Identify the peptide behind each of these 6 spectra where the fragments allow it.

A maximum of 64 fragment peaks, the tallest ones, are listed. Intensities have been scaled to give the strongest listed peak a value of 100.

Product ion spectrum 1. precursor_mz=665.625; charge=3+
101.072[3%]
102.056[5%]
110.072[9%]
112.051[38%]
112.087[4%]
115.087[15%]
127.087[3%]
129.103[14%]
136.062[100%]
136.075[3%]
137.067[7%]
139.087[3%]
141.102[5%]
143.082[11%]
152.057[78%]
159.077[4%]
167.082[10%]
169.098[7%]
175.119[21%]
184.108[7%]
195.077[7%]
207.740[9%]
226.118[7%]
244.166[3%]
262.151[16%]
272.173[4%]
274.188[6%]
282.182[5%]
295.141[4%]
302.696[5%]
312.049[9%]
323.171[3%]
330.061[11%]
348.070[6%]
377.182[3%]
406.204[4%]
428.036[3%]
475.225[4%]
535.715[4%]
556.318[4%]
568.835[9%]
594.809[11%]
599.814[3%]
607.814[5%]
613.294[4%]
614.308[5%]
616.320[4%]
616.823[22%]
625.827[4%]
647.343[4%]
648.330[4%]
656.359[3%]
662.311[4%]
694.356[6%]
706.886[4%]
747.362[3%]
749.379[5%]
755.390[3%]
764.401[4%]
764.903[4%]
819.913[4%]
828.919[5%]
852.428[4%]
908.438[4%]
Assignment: AAEDT(ph)ISRPSSVKS(ph)GSSR [0.20]; alternatively AAEDTISRPSS(ph)VKS(ph)GSSR [0.20]; alternatively AAEDTISRPS(ph)SVKS(ph)GSSR [0.15]; alternatively AAEDTIS(ph)RPSSVKS(ph)GSSR [0.10]; alternatively other [0.35]
Identified fragments, taking the likeliest candidate:
175.119  y1 +R
262.151  y2 +S
406.204  y4 +GS
143.082  b2 +AA
475.225  y5-H3PO4
115.087  a2
102.056  immonium E
112.087  immonium R-NH3

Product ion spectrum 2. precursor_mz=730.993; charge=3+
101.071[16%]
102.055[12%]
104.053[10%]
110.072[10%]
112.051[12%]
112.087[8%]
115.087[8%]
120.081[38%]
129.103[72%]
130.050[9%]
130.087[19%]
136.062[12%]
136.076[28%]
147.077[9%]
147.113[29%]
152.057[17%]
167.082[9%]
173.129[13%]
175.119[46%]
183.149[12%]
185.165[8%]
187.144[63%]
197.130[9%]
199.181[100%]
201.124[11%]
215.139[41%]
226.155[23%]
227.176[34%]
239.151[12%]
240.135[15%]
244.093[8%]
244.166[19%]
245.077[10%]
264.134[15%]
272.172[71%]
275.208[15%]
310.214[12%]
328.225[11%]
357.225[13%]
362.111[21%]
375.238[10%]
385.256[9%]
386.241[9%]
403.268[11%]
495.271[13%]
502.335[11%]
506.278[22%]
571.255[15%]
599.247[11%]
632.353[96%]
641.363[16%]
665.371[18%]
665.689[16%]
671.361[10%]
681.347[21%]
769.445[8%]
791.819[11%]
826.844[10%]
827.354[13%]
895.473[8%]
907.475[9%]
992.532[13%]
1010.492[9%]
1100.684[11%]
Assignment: IITLVS(ph)DDEDDDDYVQKK [0.85]; alternatively other [0.15]
Calculated monoisotopic mass: 2189.9617 Da
Identified fragments:
147.113  y1 +K
275.208  y2 +K
403.268  y3 +Q
502.335  y4 +V
1010.492  y8
227.176  b2 +II
328.225  b3 +T
129.103  y1-H2O
130.087  y1-NH3
385.256  y3-H2O
386.241  y3-NH3
826.844  y14-H3PO4 2+
310.214  b3-H2O
199.181  a2
101.071  immonium Q
102.055  immonium E
136.076  immonium Y

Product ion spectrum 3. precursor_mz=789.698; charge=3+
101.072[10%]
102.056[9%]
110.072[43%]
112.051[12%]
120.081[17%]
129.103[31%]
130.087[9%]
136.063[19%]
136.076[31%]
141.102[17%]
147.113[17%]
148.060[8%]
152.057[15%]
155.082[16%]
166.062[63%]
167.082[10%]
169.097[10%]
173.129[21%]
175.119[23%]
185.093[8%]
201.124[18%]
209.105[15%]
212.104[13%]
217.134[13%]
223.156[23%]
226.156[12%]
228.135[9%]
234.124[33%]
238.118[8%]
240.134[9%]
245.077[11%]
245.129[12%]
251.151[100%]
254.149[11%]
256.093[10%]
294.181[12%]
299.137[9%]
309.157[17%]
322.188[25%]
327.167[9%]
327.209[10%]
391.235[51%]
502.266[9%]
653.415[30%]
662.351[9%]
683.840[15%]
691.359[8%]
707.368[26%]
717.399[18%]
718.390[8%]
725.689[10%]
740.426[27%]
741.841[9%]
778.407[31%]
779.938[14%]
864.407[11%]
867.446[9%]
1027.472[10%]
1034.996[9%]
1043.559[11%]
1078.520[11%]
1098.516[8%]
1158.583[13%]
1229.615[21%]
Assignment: ISGYDGSRAES(ph)VSSIAGTTVSSR [0.30]; alternatively ISGYDGSRAESVS(ph)SIAGTTVSSR [0.25]; alternatively ISGYDGSRAESVSS(ph)IAGTTVSSR [0.20]; alternatively ISGYDGS(ph)RAESVSSIAGTTVSSR [0.10]
Identified fragments, taking the likeliest candidate:
175.119  y1 +R
707.368  y7
778.407  y8 +A
201.124  b2 +IS
245.129  y2-NH3
867.446  y18-H3PO4 2+
1034.996  y21-H3PO4 2+
1078.520  y22-H3PO4 2+
240.134  b3-H2O
173.129  a2
102.056  immonium E
136.076  immonium Y

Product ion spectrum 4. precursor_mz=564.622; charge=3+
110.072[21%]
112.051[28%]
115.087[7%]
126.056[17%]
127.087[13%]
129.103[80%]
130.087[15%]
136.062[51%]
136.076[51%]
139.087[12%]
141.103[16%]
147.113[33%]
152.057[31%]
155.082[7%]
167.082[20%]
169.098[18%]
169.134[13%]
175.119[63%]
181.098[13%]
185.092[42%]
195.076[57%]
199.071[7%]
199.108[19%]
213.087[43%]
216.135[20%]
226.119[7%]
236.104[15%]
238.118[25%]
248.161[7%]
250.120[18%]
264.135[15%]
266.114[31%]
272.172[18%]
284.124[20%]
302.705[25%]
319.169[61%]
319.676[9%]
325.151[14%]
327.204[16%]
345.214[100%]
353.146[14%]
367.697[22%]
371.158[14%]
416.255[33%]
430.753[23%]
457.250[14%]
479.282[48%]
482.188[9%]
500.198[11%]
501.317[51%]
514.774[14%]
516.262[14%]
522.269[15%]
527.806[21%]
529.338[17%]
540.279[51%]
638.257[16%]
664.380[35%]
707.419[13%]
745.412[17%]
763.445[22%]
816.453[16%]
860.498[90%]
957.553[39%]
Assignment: SKSS(ph)PAPPPVYPTKR [0.65]; alternatively SKS(ph)SPAPPPVYPTKR [0.30]
Identified fragments, taking the likeliest candidate:
175.119  y1 +R
501.317  y4 +PTK
664.380  y5 +Y
763.445  y6 +V
860.498  y7 +P
430.753  y7 2+
957.553  y8 +P
479.282  y8 2+
527.806  y9 2+ +P
216.135  b2 +SK
638.257  b6
199.108  b2-NH3
540.279  b6-H3PO4
319.169  b7-H3PO4 2+
367.697  b8-H3PO4 2+
327.204  internal PTK
136.076  immonium Y

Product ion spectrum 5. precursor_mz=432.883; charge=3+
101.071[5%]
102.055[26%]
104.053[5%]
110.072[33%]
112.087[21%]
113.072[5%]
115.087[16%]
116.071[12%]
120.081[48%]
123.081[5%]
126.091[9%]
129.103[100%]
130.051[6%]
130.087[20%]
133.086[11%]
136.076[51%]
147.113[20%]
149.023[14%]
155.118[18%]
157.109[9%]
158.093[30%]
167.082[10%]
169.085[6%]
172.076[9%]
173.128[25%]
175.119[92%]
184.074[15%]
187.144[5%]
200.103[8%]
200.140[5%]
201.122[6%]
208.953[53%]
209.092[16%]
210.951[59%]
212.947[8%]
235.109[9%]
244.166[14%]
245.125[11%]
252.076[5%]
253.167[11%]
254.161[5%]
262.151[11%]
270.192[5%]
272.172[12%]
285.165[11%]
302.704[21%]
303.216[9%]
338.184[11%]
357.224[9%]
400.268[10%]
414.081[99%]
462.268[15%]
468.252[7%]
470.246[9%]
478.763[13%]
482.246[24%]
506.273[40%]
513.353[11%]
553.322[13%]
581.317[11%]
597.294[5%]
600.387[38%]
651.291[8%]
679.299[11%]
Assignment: NKGS(ph)TESLRPK [0.55]; alternatively NKGST(ph)ESLRPK [0.35]
Identified fragments, taking the likeliest candidate:
147.113  y1 +K
244.166  y2 +P
400.268  y3 +R
513.353  y4 +L
600.387  y5 +S
129.103  y1-H2O
130.087  y1-NH3
478.763  y9-H3PO4 2+
113.072  b2-H2O 2+
272.172  a3
102.055  immonium E
112.087  immonium R-NH3

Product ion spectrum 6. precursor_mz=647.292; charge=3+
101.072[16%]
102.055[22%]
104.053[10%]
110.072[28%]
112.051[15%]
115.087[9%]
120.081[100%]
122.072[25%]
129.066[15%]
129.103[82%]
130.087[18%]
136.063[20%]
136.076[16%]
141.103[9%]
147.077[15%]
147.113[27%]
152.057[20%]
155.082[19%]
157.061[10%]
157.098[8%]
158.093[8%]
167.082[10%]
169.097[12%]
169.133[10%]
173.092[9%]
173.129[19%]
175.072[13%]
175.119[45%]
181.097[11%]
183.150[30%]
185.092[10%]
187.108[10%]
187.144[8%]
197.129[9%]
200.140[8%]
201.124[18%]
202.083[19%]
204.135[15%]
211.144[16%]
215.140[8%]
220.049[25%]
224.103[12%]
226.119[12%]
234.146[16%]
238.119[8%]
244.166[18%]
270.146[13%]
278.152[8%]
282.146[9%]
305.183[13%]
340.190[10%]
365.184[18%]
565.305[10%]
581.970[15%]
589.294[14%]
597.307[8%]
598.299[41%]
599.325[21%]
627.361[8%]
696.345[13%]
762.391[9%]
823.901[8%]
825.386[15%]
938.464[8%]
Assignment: SNTPPSPGS(ph)PLEMSIMSK [0.35]; alternatively SNTPPS(ph)PGSPLEMSIMSK [0.30]; alternatively SNT(ph)PPSPGSPLEMSIMSK [0.25]
Identified fragments, taking the likeliest candidate:
147.113  y1 +K
234.146  y2 +S
365.184  y3 +M
565.305  y5 +SI
696.345  y6 +M
825.386  y7 +E
938.464  y8 +L
202.083  b2 +SN
129.103  y1-H2O
130.087  y1-NH3
102.055  immonium E
104.053  immonium M

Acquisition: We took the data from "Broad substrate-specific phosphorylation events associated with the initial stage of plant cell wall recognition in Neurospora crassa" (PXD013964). Organism(s): Neurospora crassa. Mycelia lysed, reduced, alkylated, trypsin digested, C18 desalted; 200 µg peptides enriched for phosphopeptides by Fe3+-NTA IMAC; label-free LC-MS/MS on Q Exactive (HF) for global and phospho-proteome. The sample: strain: FGSC 2489; genotype: wild type; medium: Vogel's salts, pre-grown on 2% sucrose; treatment: D-galacturonic acid + L-rhamnose; dose: 1 mM each; time: 2 minute; extract: IMAC phosphopeptide enrichment. The enzyme used for digestion was trypsin.